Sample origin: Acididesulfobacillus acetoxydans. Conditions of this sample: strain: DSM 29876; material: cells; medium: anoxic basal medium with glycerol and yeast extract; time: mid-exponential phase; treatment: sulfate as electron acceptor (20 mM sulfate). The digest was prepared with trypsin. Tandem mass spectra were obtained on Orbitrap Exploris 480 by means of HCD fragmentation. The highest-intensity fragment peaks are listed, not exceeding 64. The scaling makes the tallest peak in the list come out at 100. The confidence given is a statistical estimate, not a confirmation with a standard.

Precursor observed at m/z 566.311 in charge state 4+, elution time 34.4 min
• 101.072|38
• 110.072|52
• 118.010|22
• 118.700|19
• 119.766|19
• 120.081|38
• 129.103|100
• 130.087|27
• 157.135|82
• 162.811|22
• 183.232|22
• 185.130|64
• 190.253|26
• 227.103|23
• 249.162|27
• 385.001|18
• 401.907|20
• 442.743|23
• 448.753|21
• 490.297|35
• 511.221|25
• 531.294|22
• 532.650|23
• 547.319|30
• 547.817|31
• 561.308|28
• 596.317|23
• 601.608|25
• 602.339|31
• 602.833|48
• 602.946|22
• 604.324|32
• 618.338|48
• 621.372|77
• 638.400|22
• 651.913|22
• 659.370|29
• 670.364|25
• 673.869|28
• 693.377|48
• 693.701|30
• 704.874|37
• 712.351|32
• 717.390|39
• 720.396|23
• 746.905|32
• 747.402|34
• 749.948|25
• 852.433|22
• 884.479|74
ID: IAPEHFELVVKDPQQWLGR
Estimated confidence: weak, 60%
Alternatives: another sequence or form (weak, 40%)
Neutral mass: 2261.215 Da
Peak assignments:
101.07: immonium Q
110.07: immonium H
120.08: immonium F
157.14: a2
185.13: b2
442.74: y7^2
659.37: y5
693.38: y17^3
884.48: y7